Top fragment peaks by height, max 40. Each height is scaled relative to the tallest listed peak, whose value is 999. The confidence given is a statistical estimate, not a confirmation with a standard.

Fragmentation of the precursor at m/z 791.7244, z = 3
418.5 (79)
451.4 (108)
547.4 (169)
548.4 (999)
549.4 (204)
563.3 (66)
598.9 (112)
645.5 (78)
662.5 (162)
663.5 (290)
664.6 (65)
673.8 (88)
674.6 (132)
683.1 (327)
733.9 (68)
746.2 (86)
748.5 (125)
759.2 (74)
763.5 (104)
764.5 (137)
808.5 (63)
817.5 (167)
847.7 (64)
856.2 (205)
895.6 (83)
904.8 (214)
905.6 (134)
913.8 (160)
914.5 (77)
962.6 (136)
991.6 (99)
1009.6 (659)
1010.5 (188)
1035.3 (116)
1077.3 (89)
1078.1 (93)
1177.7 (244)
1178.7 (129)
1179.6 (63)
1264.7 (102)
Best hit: (itraq8)-LETC(cam)SNPASM(ox)GNQDPK(itraq8)
Probability correct: 0.99
Share of listed intensity explained: 71%
Cleavages seen: 12 of 15
Protein match: Zinc finger protein 37 (Zfp37, O88553)
Residues: 29-44
Neutral mass: 2372.151 Da
Fragment ions: b1 418.5 | y1 451.4 | b2 547.4 | y2 548.4 | y2 M+1 549.4 | y8(2+) 598.9 | y3-H2O 645.5 | y3 663.5 | y3 M+1 664.6 | y10(2+) 683.1 | b4 808.5 | b13(2+) 856.2 | b5 895.6 | y5 905.6 | b14(2+) or y14(2+) 913.8 | y6 962.6 | b6-H2O 991.6 | b6 1009.6 | b6 M+1 1010.5 | b8 1177.7 | b8 M+1 1178.7 | b9 1264.7

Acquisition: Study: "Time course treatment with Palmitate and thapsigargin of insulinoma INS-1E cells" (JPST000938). Taxonomy: Rattus rattus. Sample details: material: INS-1E insulinoma cells; strain: INS-1E. Proteins were subjected to digestion with trypsin. The mass spectrometer used was LTQ Orbitrap Velos, with CID as the fragmentation method. Low-resolution MS/MS; allow 0.5 m/z on fragment masses.